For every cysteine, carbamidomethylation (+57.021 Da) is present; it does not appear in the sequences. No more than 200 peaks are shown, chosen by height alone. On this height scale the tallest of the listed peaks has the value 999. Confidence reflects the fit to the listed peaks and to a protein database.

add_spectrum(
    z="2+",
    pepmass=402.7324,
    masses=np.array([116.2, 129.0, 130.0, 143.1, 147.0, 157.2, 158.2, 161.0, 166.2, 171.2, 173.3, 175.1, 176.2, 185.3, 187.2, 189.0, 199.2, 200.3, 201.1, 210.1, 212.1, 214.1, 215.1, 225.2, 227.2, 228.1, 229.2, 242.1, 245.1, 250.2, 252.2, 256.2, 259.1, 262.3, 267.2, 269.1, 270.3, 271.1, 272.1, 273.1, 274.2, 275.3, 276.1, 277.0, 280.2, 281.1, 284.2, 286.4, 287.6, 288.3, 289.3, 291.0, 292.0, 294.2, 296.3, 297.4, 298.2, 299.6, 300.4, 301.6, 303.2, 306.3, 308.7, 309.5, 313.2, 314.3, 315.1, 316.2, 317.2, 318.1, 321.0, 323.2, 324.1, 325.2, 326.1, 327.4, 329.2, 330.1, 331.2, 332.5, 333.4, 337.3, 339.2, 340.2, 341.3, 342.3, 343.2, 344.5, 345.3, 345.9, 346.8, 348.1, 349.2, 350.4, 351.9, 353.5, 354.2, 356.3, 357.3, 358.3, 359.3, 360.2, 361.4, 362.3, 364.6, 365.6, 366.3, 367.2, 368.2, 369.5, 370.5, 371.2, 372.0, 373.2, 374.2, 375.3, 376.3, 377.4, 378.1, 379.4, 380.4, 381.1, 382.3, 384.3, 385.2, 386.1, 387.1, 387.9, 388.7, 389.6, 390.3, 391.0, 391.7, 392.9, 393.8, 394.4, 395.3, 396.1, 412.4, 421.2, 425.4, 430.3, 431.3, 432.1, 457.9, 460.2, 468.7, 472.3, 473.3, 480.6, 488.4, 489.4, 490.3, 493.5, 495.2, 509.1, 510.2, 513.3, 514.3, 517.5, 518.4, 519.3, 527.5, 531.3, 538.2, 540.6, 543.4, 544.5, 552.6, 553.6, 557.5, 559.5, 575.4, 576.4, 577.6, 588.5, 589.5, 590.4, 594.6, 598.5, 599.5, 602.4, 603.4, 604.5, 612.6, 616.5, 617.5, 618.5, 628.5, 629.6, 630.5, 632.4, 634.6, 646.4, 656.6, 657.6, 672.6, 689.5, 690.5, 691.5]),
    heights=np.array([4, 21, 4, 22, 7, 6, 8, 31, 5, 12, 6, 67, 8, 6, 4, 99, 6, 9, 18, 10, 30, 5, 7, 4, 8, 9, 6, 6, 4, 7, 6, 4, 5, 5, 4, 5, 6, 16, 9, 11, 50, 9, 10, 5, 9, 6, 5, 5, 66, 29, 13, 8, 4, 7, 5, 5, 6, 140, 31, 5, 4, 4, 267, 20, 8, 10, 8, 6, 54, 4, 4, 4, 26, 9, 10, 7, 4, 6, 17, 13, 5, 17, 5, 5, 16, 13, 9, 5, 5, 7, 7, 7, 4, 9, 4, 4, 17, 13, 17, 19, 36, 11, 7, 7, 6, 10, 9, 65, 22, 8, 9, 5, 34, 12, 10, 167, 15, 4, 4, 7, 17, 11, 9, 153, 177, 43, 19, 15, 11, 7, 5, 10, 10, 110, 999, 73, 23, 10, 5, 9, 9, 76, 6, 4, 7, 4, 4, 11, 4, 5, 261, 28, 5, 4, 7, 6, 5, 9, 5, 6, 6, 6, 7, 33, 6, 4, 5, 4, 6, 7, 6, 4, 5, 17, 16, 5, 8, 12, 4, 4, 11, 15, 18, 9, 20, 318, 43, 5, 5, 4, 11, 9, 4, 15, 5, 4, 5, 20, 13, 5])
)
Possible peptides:
  STQITVR | very strong
Explained intensity: 52% | Protein: Eukaryotic translation initiation factor 2-alpha kinase 3 (Eif2ak3, Q9Z2B5) | Taxon: Mus musculus | Residues whose order the peaks leave open: none
Peak annotations:
a2	161.0
y1	175.1
b2	189.0
y2	274.2
y5²⁺	308.7
b3	317.2
y6²⁺	359.3
y3	375.3
y3+i	376.3
precursor-H2O²⁺	393.8
b4	430.3
b4+i	431.3
y4	488.4
y4+i	489.4
b5	531.3
y5	616.5
y5+i	617.5

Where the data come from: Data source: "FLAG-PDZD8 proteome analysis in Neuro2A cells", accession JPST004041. Source organism: Mus musculus. Anti-FLAG immunopurification from whole cell extracts, SDS-PAGE with silver staining, shotgun LC-MS/MS on an LTQ Orbitrap. The sample: strain: Neuro2A; material: cells; extract: anti-FLAG immunoprecipitate, SDS-PAGE. Digestion enzyme: trypsin. Instrument = LTQ Orbitrap. Low-resolution MS/MS; allow 0.5 m/z on fragment masses.